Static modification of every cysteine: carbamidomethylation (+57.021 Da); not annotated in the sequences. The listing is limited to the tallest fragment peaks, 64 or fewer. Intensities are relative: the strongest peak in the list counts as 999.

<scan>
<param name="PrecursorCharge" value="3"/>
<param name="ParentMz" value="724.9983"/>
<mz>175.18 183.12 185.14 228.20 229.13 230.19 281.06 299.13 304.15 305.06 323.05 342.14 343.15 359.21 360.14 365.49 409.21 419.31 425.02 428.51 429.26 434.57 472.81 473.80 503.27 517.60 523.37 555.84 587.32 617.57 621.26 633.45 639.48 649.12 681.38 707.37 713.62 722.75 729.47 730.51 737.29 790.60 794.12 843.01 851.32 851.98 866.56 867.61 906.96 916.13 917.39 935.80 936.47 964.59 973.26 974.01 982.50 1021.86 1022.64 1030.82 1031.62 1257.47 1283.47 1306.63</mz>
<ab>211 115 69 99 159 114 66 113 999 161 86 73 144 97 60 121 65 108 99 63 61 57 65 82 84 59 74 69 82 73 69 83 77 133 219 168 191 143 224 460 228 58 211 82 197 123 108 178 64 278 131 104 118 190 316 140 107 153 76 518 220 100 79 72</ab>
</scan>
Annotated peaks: 175.18 = y1, 304.15 = y2, 419.31 = y3, 633.45 = y5, 730.51 = y6, 867.61 = y7, 434.57 = y7^2, 982.50 = y8, 555.84 = y9^2, 1257.47 = y10, 737.29 = y12^2, 794.12 = y13^2, 851.32 = y14^2, 916.13 = y15^2, 973.26 = y16^2, 649.12 = y16^3, 1030.82 = y17^2, 229.13 = b2, 343.15 = b3, 587.32 = b5, 1306.63 = b11, 722.75 = b12^2, 935.80 = b16^2, 906.96 = y15-18^2, 523.37 = b9-18^2
First choice: IN[Deamidated]NEDNSQFKDHPTLN[Deamidated]ER (65%); or INN[Deamidated]EDNSQFKDHPTLN[Deamidated]ER (20%); or INNEDNSQ[Deamidated]FKDHPTLN[Deamidated]ER (5%)
Protein: Serine/threonine-protein kinase tousled-like 1 (TLK1, Q9UKI8) | Position in protein: 438-455 | Species: Homo sapiens

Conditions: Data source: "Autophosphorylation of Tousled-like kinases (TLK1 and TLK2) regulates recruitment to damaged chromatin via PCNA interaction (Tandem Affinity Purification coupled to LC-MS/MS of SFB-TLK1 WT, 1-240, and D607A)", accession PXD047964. organism=Homo sapiens. The sample: strain: HEK293T; material: cells; treatment: tandem affinity purification with SFB-TLK1 bait; extract: streptavidin and S-protein affinity purified complexes. The peptides result from digestion with trypsin. What were the spectra measured on? Orbitrap Fusion Lumos. MS2 resolution: low (0.5 m/z tolerance).